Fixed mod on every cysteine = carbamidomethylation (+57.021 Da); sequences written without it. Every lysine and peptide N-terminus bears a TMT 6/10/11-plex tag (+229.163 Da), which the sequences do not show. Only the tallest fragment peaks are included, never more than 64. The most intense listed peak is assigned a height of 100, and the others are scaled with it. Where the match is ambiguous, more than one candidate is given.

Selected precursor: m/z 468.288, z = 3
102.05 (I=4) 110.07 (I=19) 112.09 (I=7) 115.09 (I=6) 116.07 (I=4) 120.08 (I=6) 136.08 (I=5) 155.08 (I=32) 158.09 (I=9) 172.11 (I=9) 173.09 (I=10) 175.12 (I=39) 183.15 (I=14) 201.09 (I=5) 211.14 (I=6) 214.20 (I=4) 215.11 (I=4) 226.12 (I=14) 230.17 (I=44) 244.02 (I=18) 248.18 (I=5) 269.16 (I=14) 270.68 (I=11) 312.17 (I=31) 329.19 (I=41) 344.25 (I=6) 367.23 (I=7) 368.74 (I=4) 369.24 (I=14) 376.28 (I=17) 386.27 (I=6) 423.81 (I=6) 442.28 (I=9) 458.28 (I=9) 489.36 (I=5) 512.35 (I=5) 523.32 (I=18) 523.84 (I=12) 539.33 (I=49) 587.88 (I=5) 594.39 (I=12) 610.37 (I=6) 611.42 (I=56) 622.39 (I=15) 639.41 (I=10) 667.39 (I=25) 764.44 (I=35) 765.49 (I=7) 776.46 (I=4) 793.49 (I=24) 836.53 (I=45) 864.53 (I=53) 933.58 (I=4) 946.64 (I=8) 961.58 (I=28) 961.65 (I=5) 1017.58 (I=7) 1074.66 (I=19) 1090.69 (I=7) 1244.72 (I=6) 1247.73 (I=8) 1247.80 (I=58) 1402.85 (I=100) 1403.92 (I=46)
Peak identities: 175.12 [y1 +R] | 329.19 [y3 +PG] | 442.28 [y4 +L] | 539.33 [y5 +P] | 610.37 [y6 +A] | 667.39 [y7 +G] | 764.44 [y8 +P] | 1017.58 [y11 +PGV] | 386.27 [b1 +R] | 270.68 [b3^2+ +PG] | 639.41 [b4 +V] | 368.74 [b5^2+ +P] | 793.49 [b6 +G] | 864.53 [b7 +A] | 961.58 [b8 +P] | 1074.66 [b9 +L] | 158.09 [y1-NH3] | 215.11 [y2-NH3] | 312.17 [y3-NH3] | 523.32 [b3-NH3] | 622.39 [b4-NH3] | 776.46 [b6-NH3] | 512.35 [a3] | 611.42 [a4] | 765.49 [a6] | 836.53 [a7] | 933.58 [a8] | 1402.85 [parent] | 155.08 [PG internal] | 183.15 [PL-CO internal] | 211.14 [PL internal] | 226.12 [PGA internal] | 112.09 [immonium R-NH3] | 230.17 [tag ion]
Leading candidate: RPGVPGAPLPGR [confident]
Modified residues: only the fixed ones; Formula: C60[13C]4H108N19[15N]O15; Theoretical neutral mass: 1401.8408 Da; Cleavages seen: 9 of 11; From protein: Disco-interacting protein 2 homolog B (DIP2B, Q9P265); Position in protein: 683-694; Species: Homo sapiens; Measured neutral mass: 1401.842 Da; Stretches of unproven order: P2-G3, P10-G11

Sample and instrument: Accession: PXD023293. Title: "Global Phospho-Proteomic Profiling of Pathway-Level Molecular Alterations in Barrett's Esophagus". The sample analysed here came from Homo sapiens. Conditions of this sample: material: esophageal biopsy; multiplexed: Barrett's esophagus, paired adjacent normal and non-Barrett's control biopsies. The proteins were cleaved with trypsin. MS used: Q Exactive HF-X. Fragment peaks have been charge-reduced to 1+ wherever their charge could be determined.